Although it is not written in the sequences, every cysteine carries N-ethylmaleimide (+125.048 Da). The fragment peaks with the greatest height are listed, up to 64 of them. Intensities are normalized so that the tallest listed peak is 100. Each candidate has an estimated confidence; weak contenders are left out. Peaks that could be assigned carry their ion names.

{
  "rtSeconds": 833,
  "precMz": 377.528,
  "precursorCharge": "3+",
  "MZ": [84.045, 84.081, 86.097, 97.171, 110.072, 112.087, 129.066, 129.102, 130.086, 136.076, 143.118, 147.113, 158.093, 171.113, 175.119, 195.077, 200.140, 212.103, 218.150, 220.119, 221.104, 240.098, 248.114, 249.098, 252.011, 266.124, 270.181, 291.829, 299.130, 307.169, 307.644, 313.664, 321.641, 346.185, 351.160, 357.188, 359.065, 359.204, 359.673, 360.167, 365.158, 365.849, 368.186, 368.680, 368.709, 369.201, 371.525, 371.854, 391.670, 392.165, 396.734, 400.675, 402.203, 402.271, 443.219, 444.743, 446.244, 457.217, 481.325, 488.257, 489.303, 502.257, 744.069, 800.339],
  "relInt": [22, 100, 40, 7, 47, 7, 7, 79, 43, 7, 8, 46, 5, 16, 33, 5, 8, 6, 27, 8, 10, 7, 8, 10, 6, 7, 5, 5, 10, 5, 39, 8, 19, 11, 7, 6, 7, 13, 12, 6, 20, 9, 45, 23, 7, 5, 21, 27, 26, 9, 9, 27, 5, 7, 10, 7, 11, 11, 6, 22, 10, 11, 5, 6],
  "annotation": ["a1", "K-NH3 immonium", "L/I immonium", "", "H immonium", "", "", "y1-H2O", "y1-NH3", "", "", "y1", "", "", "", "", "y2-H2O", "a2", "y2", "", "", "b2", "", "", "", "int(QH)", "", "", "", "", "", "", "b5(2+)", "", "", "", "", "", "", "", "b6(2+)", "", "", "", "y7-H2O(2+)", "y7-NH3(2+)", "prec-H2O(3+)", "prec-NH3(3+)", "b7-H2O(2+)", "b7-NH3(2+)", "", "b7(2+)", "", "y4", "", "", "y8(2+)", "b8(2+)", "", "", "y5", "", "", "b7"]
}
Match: (-17.03)-QQHQHSALAK, probability 99%
Modified residues: cyclisation to pyroglutamate on the N-terminus
Elemental formula: C48H75N17O15
Explained intensity: 60%
Bonds covered: 6 of 9
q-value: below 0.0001
Observed mass: 1129.562 Da
Order taken from the database: Q1-Q2, H3-H5

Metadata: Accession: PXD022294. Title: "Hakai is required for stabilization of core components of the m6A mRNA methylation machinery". The sample was sourced from Drosophila melanogaster. S2R+ cells depleted by dsRNA over 6 days, MG132 for 6 h before RIPA lysis; SILAC heavy/light lysates mixed 1:1, in-gel trypsin digestion, C18 StageTips; LC-MS/MS on Q Exactive Plus, MaxQuant quantification. Sample conditions: strain: S2R+; material: cells; genotype: control knockdown (lacZ dsRNA). Enzyme used for proteolysis: trypsin. The mass spectrometer used was Q Exactive Plus, with HCD as the fragmentation method.